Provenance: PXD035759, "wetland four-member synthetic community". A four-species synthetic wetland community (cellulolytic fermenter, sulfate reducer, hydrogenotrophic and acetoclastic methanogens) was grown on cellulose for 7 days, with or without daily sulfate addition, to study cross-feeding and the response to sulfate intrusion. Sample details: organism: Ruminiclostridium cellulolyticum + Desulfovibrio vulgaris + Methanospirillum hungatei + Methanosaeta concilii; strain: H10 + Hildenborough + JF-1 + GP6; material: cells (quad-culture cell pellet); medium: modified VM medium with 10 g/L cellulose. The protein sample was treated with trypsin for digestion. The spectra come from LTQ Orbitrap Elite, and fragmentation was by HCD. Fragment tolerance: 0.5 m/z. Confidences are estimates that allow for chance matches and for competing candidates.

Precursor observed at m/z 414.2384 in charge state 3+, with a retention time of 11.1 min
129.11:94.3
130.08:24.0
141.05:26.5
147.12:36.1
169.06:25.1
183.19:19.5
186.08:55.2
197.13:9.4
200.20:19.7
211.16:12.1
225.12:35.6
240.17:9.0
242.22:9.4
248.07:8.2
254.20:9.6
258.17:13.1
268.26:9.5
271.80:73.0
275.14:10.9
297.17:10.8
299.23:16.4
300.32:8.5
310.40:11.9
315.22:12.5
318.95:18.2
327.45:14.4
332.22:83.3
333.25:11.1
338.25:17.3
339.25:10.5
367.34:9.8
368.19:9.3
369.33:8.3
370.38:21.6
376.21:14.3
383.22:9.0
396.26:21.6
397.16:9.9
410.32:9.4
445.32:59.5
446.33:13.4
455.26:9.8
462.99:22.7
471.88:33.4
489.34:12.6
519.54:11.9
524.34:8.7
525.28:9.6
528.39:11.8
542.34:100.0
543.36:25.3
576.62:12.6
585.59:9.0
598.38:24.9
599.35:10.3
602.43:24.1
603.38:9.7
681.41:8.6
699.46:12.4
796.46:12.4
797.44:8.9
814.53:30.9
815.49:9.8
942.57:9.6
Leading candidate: ANIKGNTPLGQK, almost certain
Elemental formula: C53H93N17O17; Precursor mass error: -0.1 ppm; Explained intensity: 62%; From protein: Adenylate kinase (adk, B8I800); Measured neutral mass: 1239.693 Da; Order taken from the database: G5-N6
Peak annotations:
542.34,y5
129.11,y1-H2O
332.22,y3
271.80,y5++
445.32,y4
186.08,b2
147.12,y1
471.88,y9++
814.53,y8
543.36,y5 13C
169.06,b2-NH3
598.38,b6
299.23,b3
446.33,y4 13C
258.17,y2-NH3
315.22,y3-NH3 or y9+++
796.46,b8
699.46,b7
528.39,y10++
275.14,y2
599.35,b6 13C
815.49,y8 13C
455.26,b9++
942.57,y9
410.32,b4-NH3
585.59,y11++
524.34,y5-H2O
681.41,b7-H2O